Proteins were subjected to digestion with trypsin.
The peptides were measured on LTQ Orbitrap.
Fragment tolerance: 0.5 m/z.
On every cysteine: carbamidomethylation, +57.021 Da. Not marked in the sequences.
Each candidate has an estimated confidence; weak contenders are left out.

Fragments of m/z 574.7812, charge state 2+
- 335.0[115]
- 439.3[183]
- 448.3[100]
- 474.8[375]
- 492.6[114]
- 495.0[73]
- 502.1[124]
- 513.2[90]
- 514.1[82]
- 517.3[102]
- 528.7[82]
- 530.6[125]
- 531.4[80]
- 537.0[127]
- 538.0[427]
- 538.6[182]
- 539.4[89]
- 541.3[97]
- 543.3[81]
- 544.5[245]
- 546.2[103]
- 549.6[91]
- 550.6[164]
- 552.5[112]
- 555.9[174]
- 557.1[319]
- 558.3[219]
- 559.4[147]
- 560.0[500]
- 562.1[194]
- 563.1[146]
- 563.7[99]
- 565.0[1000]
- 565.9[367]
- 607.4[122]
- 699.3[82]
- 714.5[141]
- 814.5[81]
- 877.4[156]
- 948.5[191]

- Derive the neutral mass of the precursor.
  Neutral mass = 2 × (m/z − 1.00728) = 1147.548 Da.

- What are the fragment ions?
  y2 +CR at 335.0 | y3 +I at 448.3 | y5 +EH at 714.5 | y6 +Y at 877.4 | y6^2 at 439.3 | y7 +A at 948.5 | y7^2 at 474.8 | b7 at 814.5 | b5-H2O at 546.2

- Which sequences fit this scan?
  SLAYEHICR (prob. 0.99)

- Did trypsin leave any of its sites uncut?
  No missed cleavages.

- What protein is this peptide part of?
  GID complex subunit 1 (VID30, P53076), residues 606 to 614.

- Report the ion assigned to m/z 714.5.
  m/z 714.5, ion y5, the last 5 residues (EHICR), charge 1+.

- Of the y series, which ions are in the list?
  y2, y3, y5, y6 and y7.